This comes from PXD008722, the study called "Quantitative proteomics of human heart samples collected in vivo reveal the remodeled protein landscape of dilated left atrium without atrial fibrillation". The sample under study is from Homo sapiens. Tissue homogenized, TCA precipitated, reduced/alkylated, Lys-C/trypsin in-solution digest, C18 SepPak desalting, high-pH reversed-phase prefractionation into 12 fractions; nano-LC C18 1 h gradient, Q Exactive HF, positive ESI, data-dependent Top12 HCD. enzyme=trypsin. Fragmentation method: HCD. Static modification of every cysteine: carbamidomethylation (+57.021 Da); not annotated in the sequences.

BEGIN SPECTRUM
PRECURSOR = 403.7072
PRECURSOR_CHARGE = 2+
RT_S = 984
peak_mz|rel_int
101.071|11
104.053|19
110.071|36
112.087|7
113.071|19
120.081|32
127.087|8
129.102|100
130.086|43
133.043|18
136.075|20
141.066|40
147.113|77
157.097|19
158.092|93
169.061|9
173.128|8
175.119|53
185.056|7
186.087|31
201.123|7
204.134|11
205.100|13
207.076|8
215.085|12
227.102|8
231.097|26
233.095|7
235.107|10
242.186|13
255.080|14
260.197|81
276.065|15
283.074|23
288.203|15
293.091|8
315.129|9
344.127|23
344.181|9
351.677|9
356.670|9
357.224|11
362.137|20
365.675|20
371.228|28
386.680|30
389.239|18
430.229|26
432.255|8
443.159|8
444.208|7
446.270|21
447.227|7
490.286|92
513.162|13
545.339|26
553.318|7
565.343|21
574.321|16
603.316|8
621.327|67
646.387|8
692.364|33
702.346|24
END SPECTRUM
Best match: NAMTELK [99%]
Mods: none
Intensity explained: 51%
Ions assigned: 104.053 -> immonium M, 129.102 -> y1-H2O, 130.086 -> y1-NH3, 147.113 -> y1, 158.092 -> a2, 169.061 -> b2-NH3, 186.087 -> b2, 242.186 -> y2-H2O, 260.197 -> y2, 344.127 -> internal-MTE-H2O, 344.181 -> internal-TEL, 362.137 -> internal-MTE, 371.228 -> y3-H2O, 389.239 -> y3, 490.286 -> y4, 603.316 -> y5-H2O, 621.327 -> y5, 692.364 -> y6